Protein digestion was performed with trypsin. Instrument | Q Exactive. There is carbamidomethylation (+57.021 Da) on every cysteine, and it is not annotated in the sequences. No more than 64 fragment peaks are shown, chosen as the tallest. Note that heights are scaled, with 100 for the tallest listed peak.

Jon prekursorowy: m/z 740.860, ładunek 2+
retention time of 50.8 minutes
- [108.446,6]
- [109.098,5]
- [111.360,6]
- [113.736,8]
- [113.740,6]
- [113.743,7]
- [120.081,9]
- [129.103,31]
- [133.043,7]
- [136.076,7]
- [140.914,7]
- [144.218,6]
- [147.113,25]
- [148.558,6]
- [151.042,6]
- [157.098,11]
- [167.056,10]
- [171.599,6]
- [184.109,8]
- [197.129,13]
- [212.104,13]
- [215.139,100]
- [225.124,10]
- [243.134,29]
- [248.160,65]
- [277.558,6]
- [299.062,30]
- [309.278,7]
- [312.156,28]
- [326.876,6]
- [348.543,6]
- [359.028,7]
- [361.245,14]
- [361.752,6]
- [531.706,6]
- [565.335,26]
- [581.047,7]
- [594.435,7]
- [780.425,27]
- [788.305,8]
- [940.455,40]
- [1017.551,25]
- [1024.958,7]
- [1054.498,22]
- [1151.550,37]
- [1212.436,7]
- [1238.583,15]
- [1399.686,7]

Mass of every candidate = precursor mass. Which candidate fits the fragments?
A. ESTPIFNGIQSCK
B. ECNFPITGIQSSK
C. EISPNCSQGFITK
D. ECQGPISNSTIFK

Option C. For the b and y ions, the match counts are 1 for A, 1 for B, 10 for C and 1 for D.

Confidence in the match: near certain, 99%
Assigned peaks:
| m/z | ion |
|---|---|
| 215.139 | a2 |
| 248.160 | y2 |
| 940.455 | y8 |
| 1151.550 | y10 |
| 129.103 | y1-H2O |
| 243.134 | b2 |
| 312.156 | b3-H2O |
| 780.425 | y7 |
| 565.335 | y5 |
| 147.113 | y1 |
| 1054.498 | y9 |
| 1238.583 | y11 |
| 361.245 | y3 |
| 212.104 | int PN |
| 225.124 | b2-H2O |
| 120.081 | immonium F |
| 184.109 | int PN-CO |
| 133.043 | immonium C(cam) |